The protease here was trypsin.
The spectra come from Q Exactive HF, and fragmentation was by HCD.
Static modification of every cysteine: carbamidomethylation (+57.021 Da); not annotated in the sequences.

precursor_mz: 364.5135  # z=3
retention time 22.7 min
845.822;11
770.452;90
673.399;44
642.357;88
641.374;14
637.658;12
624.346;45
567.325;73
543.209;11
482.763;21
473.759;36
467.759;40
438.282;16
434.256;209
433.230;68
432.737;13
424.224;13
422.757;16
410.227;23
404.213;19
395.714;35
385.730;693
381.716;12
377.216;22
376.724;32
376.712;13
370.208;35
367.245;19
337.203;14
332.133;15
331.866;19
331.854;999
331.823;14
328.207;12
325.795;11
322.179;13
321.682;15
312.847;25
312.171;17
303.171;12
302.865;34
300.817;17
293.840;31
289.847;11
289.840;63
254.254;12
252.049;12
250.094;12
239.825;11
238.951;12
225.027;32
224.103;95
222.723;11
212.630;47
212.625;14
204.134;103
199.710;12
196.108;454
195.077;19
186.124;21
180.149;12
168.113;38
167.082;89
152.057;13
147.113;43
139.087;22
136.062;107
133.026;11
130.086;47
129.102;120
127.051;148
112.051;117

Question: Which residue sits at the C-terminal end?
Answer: The residue is lysine (K).

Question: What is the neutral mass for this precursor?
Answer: 1090.519 Da [(m/z − 1.00728) × 3].

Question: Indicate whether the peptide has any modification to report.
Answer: Yes. Modification(s): phosphorylation on S2.

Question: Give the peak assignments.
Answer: [(127.05, "b2-H3PO4"), (129.10, "y1-H2O"), (130.09, "y1-NH3"), (147.11, "y1"), (186.12, "y2-H2O"), (204.13, "y2"), (224.10, "b3-H3PO4"), (225.03, "b2"), (289.84, "y8^3"), (331.85, "precursor-H3PO4^3"), (337.20, "y6^2"), (367.25, "int PLR"), (376.72, "y7-H2O^2"), (377.22, "y7-NH3^2"), (385.73, "y7^2"), (395.71, "b8-H3PO4^2"), (404.21, "y4"), (424.22, "b9-H3PO4^2"), (434.26, "y8^2"), (438.28, "int PLRA"), (567.33, "int PLRAE"), (624.35, "int PLRAEG"), (673.40, "y6"), (770.45, "y7")]

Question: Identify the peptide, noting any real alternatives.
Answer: GS(ph)PPLRAEGK [very strong]